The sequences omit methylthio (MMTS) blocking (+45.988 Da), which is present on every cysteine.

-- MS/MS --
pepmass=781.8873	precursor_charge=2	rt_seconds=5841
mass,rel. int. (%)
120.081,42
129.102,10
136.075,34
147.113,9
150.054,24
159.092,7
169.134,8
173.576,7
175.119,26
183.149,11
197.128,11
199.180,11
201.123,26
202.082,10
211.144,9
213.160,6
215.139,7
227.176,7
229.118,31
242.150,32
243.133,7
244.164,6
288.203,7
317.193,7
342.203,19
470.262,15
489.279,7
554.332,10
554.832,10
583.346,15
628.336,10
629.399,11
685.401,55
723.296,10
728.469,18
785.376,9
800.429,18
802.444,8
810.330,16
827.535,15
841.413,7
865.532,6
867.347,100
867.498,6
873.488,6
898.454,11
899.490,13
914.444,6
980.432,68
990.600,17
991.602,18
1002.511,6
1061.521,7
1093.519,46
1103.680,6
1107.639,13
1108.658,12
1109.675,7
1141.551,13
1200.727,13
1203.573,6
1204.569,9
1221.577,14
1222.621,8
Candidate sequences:
1. DLLQLLGSCQEAAR: 0.99
Modified residues: only the fixed ones | Formula: C64H111N19O22S2 | Monoisotopic mass: 1561.7592 Da | Precursor mass error: +0.5 ppm | Bonds covered: 9 of 13 | Protein match: UMP-CMP kinase 2, mitochondrial (Cmpk2, Q3U5Q7) | Residues: 145-158 | Taxon: Mus musculus | Precursor neutral mass: 1561.760 Da | Order taken from the database: D1-L2, C9-E11
Fragment ions:
| m/z | ion |
|---|---|
| 867.347 | y8 |
| 980.432 | y9 |
| 1093.519 | y10 |
| 229.118 | b2 |
| 175.119 | y1 |
| 201.123 | a2 |
| 342.203 | b3 |
| 810.330 | y7 |
| 470.262 | b4 |
| 583.346 | b5 |
| 1221.577 | y11 |
| 723.296 | y6 |
| 317.193 | y3 |
| 1203.573 | y11-18 |

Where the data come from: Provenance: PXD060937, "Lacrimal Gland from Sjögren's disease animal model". Sampled organism(s): Mus musculus. Recorded for this sample: material: lacrimal gland; strain: NOR/LtJ (NOD-derived); health: Sjögren's disease model (dry eye); time: 38 weeks of age; extract: urea lysate, S-Trap tryptic digest. Cleaved with trypsin. For these measurements the instrument was Orbitrap Fusion ETD and fragmentation was done by HCD.